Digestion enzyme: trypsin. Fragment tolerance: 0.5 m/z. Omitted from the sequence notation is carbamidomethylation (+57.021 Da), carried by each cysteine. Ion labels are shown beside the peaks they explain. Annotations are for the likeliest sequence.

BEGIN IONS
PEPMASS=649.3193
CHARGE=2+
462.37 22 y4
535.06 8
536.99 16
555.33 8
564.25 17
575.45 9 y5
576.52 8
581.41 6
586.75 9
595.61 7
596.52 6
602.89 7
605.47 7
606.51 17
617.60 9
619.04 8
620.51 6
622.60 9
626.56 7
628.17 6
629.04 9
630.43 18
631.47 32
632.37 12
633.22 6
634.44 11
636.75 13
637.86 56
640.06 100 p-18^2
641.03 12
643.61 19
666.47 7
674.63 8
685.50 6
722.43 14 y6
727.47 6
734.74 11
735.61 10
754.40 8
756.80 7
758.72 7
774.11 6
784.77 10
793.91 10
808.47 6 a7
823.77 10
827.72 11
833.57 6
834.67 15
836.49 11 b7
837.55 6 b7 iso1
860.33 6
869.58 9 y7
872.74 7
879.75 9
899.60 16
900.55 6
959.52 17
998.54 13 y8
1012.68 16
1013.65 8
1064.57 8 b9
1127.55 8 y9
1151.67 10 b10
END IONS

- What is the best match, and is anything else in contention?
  {"GIEEM[+15.9949]FLDLSK": "99%"}